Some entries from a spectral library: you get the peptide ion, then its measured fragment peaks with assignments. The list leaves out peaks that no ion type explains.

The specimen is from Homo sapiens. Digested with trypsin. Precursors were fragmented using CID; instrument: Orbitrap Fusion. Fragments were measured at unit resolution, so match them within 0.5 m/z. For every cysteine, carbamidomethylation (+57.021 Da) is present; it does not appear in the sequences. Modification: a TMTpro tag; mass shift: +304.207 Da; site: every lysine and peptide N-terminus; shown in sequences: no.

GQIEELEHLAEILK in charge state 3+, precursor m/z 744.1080
451.35 463 y1+
452.38 48 y1+ iso1
564.45 640 y2+
565.39 102 y2+ iso1
620.94 540 b8++
677.56 758 y3+
678.64 83 y3+ iso1
713.08 489 b10++
777.67 922 b11++
806.61 193 y4+
807.52 62 y4+ iso1
834.24 999 b12++
859.66 25 y5-H2O+
861.56 95 b5+
862.50 33 b5+ iso1
877.61 335 y5+
878.63 85 y5+ iso1
890.42 326 b13++
974.56 38 b6+
990.72 94 y6+
991.74 28 y6+ iso1
1103.69 178 b7+
1104.63 71 b7+ iso1
1127.69 22 y7+
Confidence in the match: firm

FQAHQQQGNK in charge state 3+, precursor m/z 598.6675
394.83 185 b4++
451.26 207 y1+
458.91 651 b5++
504.03 116 y6++
522.98 651 b6++
565.30 416 y2+
566.38 122 y2+ iso1
580.46 458 b2+
581.40 218 b2+ iso1
587.08 999 b7++
615.30 150 b8++
622.43 493 y3+
623.31 126 y3+ iso1
651.42 119 b3+
652.43 60 b3+ iso1
672.59 342 b9++
732.39 75 y4-H2O+
733.44 184 y4-NH3+
750.42 208 y4+
751.38 104 y4+ iso1
788.38 335 b4+
789.41 170 b4+ iso1
861.46 108 y5-NH3+
878.55 211 y5+
879.51 71 y5+ iso1
916.47 94 b5+
Confidence in the match: firm

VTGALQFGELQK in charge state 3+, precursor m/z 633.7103
404.23 130 b1+
405.38 29 b1+ iso1
451.28 999 y1+
452.34 95 y1+ iso1
511.42 373 b7++
513.40 115 y6++
539.87 268 b8++
561.28 111 y2-H2O+
579.39 673 y2+
580.32 93 y2+ iso1
604.22 491 b9++
627.79 142 parent-H2O+++
661.09 888 b10++
669.49 44 y9++
692.38 119 y3+
693.50 33 y3+ iso1
746.49 76 b5+
747.32 28 b5+ iso1
804.41 77 y4-NH3+
805.38 30 y4-NH3+ iso1
821.49 20 y4+
874.52 279 b6+
875.57 119 b6+ iso1
878.53 40 y5+
879.38 19 y5+ iso1
1021.55 78 b7+
1022.63 25 b7+ iso1
1207.70 42 b9+
Confidence in the match: firm

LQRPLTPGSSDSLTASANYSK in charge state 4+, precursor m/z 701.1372
418.29 24 b1+
451.30 176 y1+
452.34 28 y1+ iso1
538.35 290 y2+
539.35 65 y2+ iso1
755.63 999 b19+++
815.39 75 y4+
829.06 114 b13++
915.28 138 b15++
973.61 91 y6+
994.38 84 b17++
Confidence in the match: firm

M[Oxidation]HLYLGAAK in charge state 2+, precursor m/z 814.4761
451.33 734 y1+
522.41 468 y2+
593.39 200 y3+
650.43 906 y4+
702.37 570 b3+
763.57 761 y5+
764.57 200 y5+ iso1
865.46 467 b4+
926.56 999 y6+
927.56 312 y6+ iso1
978.51 738 b5+
979.53 222 b5+ iso1
1039.72 445 y7+
1106.61 362 b7+
1176.72 525 y8+
1177.66 476 b8+
1178.63 242 b8+ iso1
Confidence in the match: firm